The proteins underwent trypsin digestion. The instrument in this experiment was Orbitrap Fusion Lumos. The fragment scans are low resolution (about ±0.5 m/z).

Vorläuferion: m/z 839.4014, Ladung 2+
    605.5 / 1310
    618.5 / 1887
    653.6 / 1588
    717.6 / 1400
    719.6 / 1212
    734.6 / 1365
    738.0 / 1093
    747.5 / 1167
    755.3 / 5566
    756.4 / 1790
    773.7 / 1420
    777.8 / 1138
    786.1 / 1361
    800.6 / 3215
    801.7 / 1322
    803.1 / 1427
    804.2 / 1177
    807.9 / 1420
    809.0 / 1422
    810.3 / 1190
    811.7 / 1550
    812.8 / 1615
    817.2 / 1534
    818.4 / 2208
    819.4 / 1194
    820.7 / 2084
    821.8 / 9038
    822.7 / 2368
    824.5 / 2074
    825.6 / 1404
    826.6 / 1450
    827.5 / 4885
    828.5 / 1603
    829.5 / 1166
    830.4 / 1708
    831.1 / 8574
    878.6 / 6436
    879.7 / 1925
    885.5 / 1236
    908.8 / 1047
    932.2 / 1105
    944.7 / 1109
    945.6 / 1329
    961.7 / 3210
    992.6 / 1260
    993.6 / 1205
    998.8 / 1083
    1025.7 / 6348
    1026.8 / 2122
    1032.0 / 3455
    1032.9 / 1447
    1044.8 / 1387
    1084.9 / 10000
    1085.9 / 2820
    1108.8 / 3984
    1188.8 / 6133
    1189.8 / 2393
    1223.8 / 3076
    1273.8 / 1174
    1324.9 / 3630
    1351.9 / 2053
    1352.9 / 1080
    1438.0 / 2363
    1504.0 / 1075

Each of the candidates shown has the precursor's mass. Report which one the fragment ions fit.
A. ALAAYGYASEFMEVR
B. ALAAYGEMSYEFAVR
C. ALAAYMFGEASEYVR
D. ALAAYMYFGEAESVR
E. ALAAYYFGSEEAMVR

The answer is E. Matched b and y ions per candidate: 6 for A, 6 for B, 8 for C, 5 for D and 14 for E.

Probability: 0.99
Explained peaks: y5+ = 605.5, y6+ = 734.6, y8+ = 878.6, y9+ = 1025.7, y10+ = 1188.8, y11+ = 1351.9, y13++ = 747.5, b6+ = 653.6, b7+ = 800.6, b9+ = 944.7, b12+ = 1273.8, b14+ = 1504.0, b7+ iso1 = 801.7, y8+ iso1 = 879.7, y9+ iso1 = 1026.8, y10+ iso1 = 1189.8, y11+ iso1 = 1352.9